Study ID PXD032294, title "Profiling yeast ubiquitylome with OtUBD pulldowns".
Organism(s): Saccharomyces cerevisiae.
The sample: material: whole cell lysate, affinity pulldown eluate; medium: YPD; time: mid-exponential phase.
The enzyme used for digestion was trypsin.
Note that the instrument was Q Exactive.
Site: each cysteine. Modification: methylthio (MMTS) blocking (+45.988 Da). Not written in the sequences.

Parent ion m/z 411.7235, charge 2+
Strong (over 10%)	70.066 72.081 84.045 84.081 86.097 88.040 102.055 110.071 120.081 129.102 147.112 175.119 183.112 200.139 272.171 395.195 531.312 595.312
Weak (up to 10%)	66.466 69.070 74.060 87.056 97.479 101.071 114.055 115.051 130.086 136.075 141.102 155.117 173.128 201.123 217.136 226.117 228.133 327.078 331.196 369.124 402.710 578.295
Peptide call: NISITM[Oxidation]K
Conf.: fairly confident
PTMs: oxidation on M6
Formula: C34H63N9O12S
Calculated mass: 821.4317 Da
Explained intensity: 55%
Bond coverage: 3 of 6
Protein: Fimbrin (SAC6, P32599)
Species: Saccharomyces cerevisiae
Order taken from the database: N1-I2, S3-I4, T5-M6
Assignments: y1 at 147.112, y3 at 395.195, y5 at 595.312, b2 at 228.133, y1-H2O at 129.102, y1-NH3 at 130.086, y3-CH4SO at 331.196, y5-CH4SO at 531.312, y5-NH3 at 578.295, a1 at 87.056, a2 at 200.139, immonium T at 74.060, immonium K-NH3 at 84.081, immonium L/I at 86.097